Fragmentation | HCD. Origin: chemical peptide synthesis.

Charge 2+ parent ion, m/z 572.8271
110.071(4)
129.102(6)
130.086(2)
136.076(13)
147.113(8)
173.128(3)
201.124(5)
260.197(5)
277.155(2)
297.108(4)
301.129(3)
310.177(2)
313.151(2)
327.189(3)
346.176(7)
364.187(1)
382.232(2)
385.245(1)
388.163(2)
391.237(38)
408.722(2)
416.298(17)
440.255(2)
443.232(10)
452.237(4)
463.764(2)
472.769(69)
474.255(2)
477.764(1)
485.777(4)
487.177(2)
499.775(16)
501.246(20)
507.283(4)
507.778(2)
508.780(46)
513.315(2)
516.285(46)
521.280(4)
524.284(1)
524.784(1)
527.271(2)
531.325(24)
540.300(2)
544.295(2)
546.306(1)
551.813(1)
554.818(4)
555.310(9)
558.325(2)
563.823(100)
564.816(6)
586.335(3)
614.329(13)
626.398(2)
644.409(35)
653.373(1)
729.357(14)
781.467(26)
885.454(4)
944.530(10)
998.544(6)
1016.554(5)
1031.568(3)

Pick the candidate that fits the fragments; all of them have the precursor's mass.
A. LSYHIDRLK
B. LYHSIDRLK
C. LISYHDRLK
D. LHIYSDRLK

LSYHIDRLK, choice A. Number of matched b and y ions: 20 for A, 15 for B, 12 for C and 12 for D.

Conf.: very strong, 99%
Peak annotations: 110.07 imm(H), 129.10 y1-H2O, 130.09 y1-NH3, 136.08 imm(Y), 147.11 y1, 173.13 a2, 201.12 b2, 260.20 y2, 301.13 internal YH, 346.18 b3-H2O, 364.19 b3, 382.23 y6-H2O++, 388.16 internal SYH, 391.24 y6++, 416.30 y3, 443.23 b7++, 463.76 y7-H2O++, 472.77 y7++, 499.78 b8++, 501.25 b4, 507.28 y8-H2O++, 513.32 y4-H2O, 516.29 y8++, 531.33 y4, 563.82 precursor-H2O++, 586.34 a5, 614.33 b5, 626.40 y5-H2O, 644.41 y5, 729.36 b6, 781.47 y6, 885.45 b7, 944.53 y7, 998.54 b8, 1031.57 y8